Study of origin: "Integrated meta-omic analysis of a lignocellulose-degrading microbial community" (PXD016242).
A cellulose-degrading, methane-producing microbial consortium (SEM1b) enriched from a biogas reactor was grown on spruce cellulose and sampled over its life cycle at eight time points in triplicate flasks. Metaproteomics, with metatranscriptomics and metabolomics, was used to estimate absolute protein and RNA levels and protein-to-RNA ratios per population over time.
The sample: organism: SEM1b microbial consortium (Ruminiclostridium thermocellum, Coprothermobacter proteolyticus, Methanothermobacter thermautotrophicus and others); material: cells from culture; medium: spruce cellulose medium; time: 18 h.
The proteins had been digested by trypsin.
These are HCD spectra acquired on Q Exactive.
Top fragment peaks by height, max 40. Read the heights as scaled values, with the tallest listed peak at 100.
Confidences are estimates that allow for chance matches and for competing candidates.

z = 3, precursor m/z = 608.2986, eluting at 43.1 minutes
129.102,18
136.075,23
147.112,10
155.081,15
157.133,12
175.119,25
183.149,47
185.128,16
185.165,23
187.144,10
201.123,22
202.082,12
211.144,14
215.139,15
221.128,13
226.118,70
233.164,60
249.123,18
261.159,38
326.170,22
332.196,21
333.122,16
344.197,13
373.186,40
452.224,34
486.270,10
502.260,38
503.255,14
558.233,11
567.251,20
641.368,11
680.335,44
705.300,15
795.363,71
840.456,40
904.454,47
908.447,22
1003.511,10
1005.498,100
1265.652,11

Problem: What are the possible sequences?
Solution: NSMPQFLPIDIDNYR
Est. probability: 99%

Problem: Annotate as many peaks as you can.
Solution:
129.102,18 unknown
136.075,23 immonium Y
147.112,10 unknown
155.081,15 unknown
157.133,12 unknown
175.119,25 y1
183.149,47 unknown
185.128,16 unknown
185.165,23 unknown
187.144,10 unknown
201.123,22 unknown
202.082,12 b2
211.144,14 unknown
215.139,15 unknown
221.128,13 unknown
226.118,70 unknown
233.164,60 unknown
249.123,18 unknown
261.159,38 unknown
326.170,22 internal PID
332.196,21 unknown
333.122,16 b3
344.197,13 unknown
373.186,40 internal PQF
452.224,34 y3
486.270,10 internal PQFL
502.260,38 unknown
503.255,14 y8^2
558.233,11 b5
567.251,20 y4
641.368,11 unknown
680.335,44 y5
705.300,15 b6
795.363,71 y6
840.456,40 unknown
904.454,47 unknown
908.447,22 y7
1003.511,10 unknown
1005.498,100 y8
1265.652,11 y10

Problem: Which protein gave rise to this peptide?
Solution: Type IV pilus assembly protein PilM (Cthe_0656, A3DD62, Acetivibrio thermocellus), residues 109 to 123.